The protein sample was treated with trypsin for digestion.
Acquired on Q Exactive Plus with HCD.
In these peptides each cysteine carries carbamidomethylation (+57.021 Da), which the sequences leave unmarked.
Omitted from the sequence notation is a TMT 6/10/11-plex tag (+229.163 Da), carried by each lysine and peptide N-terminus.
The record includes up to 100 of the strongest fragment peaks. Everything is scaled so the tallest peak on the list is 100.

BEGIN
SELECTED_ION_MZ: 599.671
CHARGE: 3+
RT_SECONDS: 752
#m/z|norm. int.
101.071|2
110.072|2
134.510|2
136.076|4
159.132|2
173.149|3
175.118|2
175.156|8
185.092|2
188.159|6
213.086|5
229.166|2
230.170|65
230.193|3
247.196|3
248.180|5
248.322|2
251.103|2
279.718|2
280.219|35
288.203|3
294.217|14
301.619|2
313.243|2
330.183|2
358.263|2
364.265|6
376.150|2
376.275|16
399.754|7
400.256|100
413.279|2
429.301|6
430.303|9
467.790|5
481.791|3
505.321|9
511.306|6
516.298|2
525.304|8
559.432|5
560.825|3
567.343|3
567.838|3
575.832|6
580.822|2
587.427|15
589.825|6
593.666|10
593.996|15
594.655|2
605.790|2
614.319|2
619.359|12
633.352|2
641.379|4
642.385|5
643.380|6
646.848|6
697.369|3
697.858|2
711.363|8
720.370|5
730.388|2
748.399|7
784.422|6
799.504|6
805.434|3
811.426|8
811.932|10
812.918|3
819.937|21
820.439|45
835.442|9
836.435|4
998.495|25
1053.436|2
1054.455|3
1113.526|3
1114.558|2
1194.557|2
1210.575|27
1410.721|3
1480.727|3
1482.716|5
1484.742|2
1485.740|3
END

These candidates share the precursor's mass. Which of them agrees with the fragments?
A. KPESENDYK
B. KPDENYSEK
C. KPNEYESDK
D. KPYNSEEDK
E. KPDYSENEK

Final answer: E, KPDYSENEK. Looking at matched b and y ions, we get 7 for A, 12 for B, 7 for C, 8 for D and 18 for E.

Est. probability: 0.99
Annotation:
- immonium Y, 136.08
- PD-CO internal, 185.09
- PD internal, 213.09
- whole tag, 230.17
- YS internal, 251.10
- b1²⁺, 294.22
- y1-H2O, 358.26
- PDY internal, 376.15
- y1, 376.28
- b3²⁺, 400.26
- b4²⁺, 481.79
- y2, 505.32
- b5-H2O²⁺, 516.30
- b5²⁺, 525.30
- a1, 559.43
- b6-H2O²⁺, 580.82
- b1, 587.43
- b6²⁺, 589.83
- prec-H2O³⁺, 593.67
- prec-NH3³⁺, 594.00
- y8²⁺, 605.79
- y3, 619.36
- b7²⁺, 646.85
- b8²⁺, 711.36
- y4-H2O, 730.39
- y4, 748.40
- b3, 799.50
- y5, 835.44
- y6, 998.50
- y7, 1113.53
- y8, 1210.58